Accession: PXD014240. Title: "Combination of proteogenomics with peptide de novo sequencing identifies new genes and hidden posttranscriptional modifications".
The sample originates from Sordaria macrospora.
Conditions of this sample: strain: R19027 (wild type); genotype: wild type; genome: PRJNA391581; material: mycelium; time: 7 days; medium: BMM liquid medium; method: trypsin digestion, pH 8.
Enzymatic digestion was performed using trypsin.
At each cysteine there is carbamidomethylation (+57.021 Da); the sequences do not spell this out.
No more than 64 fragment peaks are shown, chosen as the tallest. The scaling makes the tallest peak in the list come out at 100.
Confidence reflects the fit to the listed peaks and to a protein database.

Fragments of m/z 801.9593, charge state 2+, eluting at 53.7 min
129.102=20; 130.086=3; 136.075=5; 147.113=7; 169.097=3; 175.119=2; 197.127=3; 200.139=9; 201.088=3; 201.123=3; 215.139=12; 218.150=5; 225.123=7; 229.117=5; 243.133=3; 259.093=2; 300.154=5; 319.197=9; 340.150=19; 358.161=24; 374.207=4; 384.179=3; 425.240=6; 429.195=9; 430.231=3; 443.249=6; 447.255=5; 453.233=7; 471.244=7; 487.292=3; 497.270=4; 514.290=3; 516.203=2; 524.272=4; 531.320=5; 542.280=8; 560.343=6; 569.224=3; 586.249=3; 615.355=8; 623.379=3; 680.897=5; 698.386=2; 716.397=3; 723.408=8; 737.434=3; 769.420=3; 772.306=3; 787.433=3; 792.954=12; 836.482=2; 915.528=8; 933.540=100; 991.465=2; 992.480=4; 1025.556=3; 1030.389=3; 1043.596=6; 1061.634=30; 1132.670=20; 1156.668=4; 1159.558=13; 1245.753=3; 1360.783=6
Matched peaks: y1 (147.11), y2 (218.15), y3 (319.20), y4 (447.26), y5 (560.34), y6 (723.41), y7 (836.48), y8 (933.54), y9 (1061.63), y9^2+ (531.32), y10 (1132.67), y11 (1245.75), y11^2+ (623.38), y12 (1360.78), y12^2+ (680.90), y13^2+ (737.43), b2 (243.13), b3 (358.16), b4 (471.24), b5 (542.28), b10 (1156.67), y1-18 (129.10), y1-17 (130.09), y2-18 (200.14), y2-17 (201.12), y4-17 (430.23), y8-18 (915.53), b2-18 (225.12), b3-18 (340.15), b4-18 (453.23), b5-18 (524.27), b9-18 (1025.56), a2 (215.14), a4 (443.25), a5 (514.29), prec-18^2+ (792.95), internal LD (229.12), internal DLA (300.15), internal PIY (374.21), internal PIYL (487.29), internal PIYLQT (716.40), immonium Y (136.08)
Call: ELDLAKPIYLQTAK
P(correct): 99%
Formula: C74H123N17O22; Theoretical neutral mass: 1601.9029 Da; Precursor mass error: +0.7 ppm; Backbone bonds with an ion: 13 of 13; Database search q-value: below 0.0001; Organism: Sordaria macrospora; Observed mass: 1601.904 Da